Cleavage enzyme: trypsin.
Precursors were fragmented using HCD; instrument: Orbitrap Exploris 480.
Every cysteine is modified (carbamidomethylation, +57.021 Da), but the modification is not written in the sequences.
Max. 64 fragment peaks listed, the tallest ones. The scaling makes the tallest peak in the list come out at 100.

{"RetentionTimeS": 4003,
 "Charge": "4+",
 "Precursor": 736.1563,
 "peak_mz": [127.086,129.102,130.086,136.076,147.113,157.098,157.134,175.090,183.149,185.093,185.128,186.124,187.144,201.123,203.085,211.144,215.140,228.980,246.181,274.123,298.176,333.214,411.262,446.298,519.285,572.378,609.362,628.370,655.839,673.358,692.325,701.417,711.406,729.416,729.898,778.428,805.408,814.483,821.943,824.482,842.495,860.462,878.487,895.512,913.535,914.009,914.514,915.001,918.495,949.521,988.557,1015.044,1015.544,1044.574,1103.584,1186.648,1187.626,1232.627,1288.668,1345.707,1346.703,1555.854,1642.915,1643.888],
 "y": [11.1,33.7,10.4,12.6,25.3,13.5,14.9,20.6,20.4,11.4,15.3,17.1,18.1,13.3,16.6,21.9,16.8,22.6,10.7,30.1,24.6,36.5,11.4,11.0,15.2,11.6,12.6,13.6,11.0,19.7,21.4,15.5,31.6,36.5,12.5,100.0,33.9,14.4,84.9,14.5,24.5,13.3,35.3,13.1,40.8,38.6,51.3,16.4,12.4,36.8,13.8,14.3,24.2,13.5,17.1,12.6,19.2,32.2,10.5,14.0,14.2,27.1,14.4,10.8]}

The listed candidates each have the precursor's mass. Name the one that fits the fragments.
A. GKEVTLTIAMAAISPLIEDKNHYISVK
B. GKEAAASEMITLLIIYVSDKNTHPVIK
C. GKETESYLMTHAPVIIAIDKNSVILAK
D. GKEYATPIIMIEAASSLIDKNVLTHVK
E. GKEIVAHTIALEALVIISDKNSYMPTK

A.

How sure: high
Peak identities: {"778.428": "y13^2", "821.943": "y14^2", "914.514": "y16^2 M+1", "913.535": "b9", "914.009": "y16^2", "949.521": "y17^2", "729.416": "b7", "333.214": "y3", "878.487": "y15^2", "129.102": "y1-18", "1232.627": "y10", "711.406": "b7-18", "274.123": "internal-AMA", "1555.854": "y13", "147.113": "y1", "298.176": "internal-ISP", "842.495": "b8", "1015.544": "y18^2 M+1", "211.144": "internal-PL", "175.090": "internal-AM-28", "183.149": "internal-PL-28", "673.358": "y11^2", "186.124": "b2", "1103.584": "y9", "215.140": "y4-17^2", "203.085": "internal-AM", "185.128": "internal-IA", "519.285": "y13^3", "157.134": "internal-IA-28", "824.482": "b8-18", "1015.044": "y18^2", "1346.703": "y11 M+1", "1345.707": "y11", "988.557": "y8", "628.370": "b6", "1044.574": "b10", "157.098": "internal-SP-28", "201.123": "internal-VT", "860.462": "y7", "136.076": "immonium Y", "1186.648": "b12", "609.362": "y5", "729.898": "y12^2", "185.093": "internal-SP", "411.262": "internal-ISPL", "446.298": "y4", "246.181": "y2", "130.086": "y1-17"}
Probable co-eluting peptide: KGDEYVIITDGSNLEGVLGVK (3+), giving y6 572.378, b6 692.325, y7 701.417, b7 805.408, b8 918.495, y12 1187.626, y13 1288.668